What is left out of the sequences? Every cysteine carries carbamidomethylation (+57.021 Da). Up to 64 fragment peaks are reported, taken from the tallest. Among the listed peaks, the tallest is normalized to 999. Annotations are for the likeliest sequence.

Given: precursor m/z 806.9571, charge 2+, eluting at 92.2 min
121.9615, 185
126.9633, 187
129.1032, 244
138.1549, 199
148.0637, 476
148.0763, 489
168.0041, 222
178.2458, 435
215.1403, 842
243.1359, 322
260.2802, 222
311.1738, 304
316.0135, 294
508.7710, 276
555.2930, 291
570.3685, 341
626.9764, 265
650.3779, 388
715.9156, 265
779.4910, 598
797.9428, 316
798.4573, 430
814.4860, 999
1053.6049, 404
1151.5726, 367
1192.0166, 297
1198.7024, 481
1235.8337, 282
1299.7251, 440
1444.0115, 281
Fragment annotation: {"y5": 570.3685, "y7": 814.4860, "y11": 1198.7024, "y12^2": 650.3779, "b2": 243.1359, "y1-18": 129.1032, "y9-17": 1053.6049, "a2": 215.1403, "precursor-17^2": 798.4573, "internal PNV": 311.1738, "internal PFPNV": 555.2930}
Peptide matches:
* ELATGAQKPFPNVIK	good
PTMs: none
Molecular formula: C74H121N19O21
Intensity explained: 45%
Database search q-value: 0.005
Protein match: alanine transaminase (C32F10.8, O01685)
Position in protein: 59-73
Neutral mass: 1611.900 Da

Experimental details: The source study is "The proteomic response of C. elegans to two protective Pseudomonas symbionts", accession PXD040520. Origin (species): Caenorhabditis elegans. The protein sample was treated with trypsin for digestion. Spectra were acquired by HCD fragmentation; the instrument was Orbitrap Fusion Lumos.